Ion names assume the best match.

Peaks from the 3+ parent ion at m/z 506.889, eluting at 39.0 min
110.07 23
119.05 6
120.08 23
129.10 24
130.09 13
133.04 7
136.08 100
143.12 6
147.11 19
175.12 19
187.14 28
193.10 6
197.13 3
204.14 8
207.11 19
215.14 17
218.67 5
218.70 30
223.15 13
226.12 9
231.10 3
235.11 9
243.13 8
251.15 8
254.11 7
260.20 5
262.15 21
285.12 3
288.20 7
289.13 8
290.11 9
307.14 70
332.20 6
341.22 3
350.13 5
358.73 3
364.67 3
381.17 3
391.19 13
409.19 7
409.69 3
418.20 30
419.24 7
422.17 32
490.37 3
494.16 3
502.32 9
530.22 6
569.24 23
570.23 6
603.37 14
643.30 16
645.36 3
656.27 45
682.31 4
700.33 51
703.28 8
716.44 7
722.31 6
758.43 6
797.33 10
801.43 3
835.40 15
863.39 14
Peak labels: 120.08 immonium F, 129.10 y1-H2O, 130.09 y1-NH3, 133.04 immonium C(cam), 136.08 immonium Y, 147.11 y1, 207.11 SF-CO internal, 215.14 a2, 235.11 SF internal, 243.13 b2, 285.12 y4++, 289.13 y2-H2O, 290.11 y2-NH3, 307.14 y2, 350.13 SFD internal, 422.17 y3, 569.24 y4, 643.30 b5, 656.27 y5, 682.31 b6-H2O, 700.33 b6, 703.28 y11++, 835.40 a7, 863.39 b7
Putative peptide: LEREDGYSFDC[Carbamidomethyl]K
Reliability: almost certain
Mods: carbamidomethylation on C11
Chemical formula: C64H95N17O24S
Theoretical neutral mass: 1517.6457 Da
Explained intensity: 60%
Bond coverage: 9 of 11
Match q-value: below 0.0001
Protein: Polymerase (DNA-directed), delta interacting protein 2, isoform B (POLDIP2, Q8IPQ6)
Position in protein: 388-399
Residues whose order the peaks leave open: R3-D5

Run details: Source organism: Drosophila melanogaster. Protease for the digest: trypsin. MS instrument: Q Exactive HF | fragmentation: HCD.